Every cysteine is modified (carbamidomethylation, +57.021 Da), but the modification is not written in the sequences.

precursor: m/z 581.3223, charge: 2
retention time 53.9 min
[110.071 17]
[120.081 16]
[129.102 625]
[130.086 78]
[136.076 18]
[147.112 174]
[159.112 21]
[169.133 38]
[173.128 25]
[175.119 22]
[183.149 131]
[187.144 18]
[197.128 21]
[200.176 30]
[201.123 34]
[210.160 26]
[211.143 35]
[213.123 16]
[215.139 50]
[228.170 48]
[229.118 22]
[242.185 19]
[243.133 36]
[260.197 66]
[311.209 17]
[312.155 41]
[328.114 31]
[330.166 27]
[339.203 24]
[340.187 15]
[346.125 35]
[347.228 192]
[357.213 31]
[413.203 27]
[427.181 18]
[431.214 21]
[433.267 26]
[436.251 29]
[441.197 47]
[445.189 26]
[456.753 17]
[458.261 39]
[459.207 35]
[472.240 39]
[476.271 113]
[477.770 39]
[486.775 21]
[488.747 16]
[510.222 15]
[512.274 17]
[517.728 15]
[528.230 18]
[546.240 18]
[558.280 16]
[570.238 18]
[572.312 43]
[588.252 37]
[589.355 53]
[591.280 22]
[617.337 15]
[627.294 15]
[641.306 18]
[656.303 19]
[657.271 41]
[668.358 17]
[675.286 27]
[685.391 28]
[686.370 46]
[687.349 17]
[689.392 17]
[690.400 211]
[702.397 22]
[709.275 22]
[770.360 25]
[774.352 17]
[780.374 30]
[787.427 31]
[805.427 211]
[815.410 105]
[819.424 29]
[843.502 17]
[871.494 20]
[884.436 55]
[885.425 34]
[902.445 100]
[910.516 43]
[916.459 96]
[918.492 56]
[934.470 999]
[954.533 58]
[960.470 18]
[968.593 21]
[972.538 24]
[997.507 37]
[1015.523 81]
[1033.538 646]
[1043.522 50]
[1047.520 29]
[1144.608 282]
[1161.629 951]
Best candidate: KVEDTLESLK (0.99)
Elemental formula: C50H88N12O19; Backbone bonds with an ion: 9 of 9; Source protein: DUF4795 domain-containing protein (g.27942, A0A1B6GVF0); Precursor neutral mass: 1160.630 Da; Order not fixed by the main ion series: none
Assignments:
y1-H2O: 129.102
y1-NH3: 130.086
y1: 147.112
int(SL-CO): 173.128
int(TL-CO): 187.144
int(TL-H2O): 197.128
a2: 200.176
int(SL): 201.123
b2-H2O: 210.160
b2-NH3: 211.143
int(TL): 215.139
b2: 228.170
int(VE): 229.118
y2-H2O: 242.185
int(LE): 243.133
y2: 260.197
int(DTL-H2O): 312.155
int(EDT-H2O): 328.114
int(DTL): 330.166
b3-H2O: 339.203
b3-NH3: 340.187
int(EDT): 346.125
y3: 347.228
b3: 357.213
int(TLES): 431.214
int(VEDT): 445.189
y4-H2O: 458.261
int(EDTL): 459.207
b4: 472.240
y4: 476.271
prec-H2O^2: 572.312
y5: 589.355
b6-H2O: 668.358
b6: 686.370
y6: 690.400
y7: 805.427
b7: 815.410
b8-H2O: 884.436
b8-NH3: 885.425
b8: 902.445
y8-H2O: 916.459
y8: 934.470
b9: 1015.523
y9: 1033.538
prec: 1161.629

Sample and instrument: Sample details: organism: Cuerna striata; material: spermatostyles (pooled from several males); extract: SDS-PAGE gel slice, in-gel tryptic digest; fraction: gel slice 3. Digested with trypsin. These spectra were measured on Orbitrap Fusion Lumos.